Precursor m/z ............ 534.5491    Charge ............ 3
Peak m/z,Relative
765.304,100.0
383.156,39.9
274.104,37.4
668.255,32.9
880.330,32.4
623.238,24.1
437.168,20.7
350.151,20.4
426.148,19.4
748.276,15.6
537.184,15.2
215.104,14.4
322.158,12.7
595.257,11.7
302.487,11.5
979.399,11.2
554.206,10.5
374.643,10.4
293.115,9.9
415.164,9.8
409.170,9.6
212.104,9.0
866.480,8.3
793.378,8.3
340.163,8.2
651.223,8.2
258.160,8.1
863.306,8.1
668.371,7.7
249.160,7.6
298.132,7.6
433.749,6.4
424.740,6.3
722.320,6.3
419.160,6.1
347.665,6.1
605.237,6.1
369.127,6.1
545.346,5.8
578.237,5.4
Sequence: SGEYWVDPNQGC(+119.00)K, fairly high, 90%
Error: -2.0 ppm; Cleavages seen: 9 of 12; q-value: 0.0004; Residues whose order the peaks leave open: S1-E3, C12-K13
Fragment assignments: {"369.13": "y(2)", "426.15": "y(3)", "554.21": "y(4)", "668.26": "y(5)", "765.30": "y(6)", "383.16": "y(6) 2+", "880.33": "y(7)", "979.40": "y(8)", "274.10": "b(3)", "437.17": "b(4)", "722.32": "b(6)", "537.18": "y(4)-NH3", "651.22": "y(5)-NH3", "748.28": "y(6)-NH3", "374.64": "y(6)-NH3 2+", "863.31": "y(7)-NH3", "419.16": "b(4)-H2O", "605.24": "b(5)-H2O", "409.17": "a(4)", "212.10": "internal PN", "215.10": "internal VD", "293.12": "internal EY", "322.16": "internal YW-CO", "340.16": "internal PNQ", "350.15": "internal YW"}

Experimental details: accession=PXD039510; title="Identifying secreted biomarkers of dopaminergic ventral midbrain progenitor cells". The sample was prepared from Homo sapiens. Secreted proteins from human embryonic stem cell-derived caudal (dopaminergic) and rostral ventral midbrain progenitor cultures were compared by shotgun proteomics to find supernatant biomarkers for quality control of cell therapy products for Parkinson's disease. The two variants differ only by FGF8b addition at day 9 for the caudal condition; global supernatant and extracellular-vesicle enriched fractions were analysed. Cleavage enzyme: trypsin. For these spectra the fragmentation method was HCD.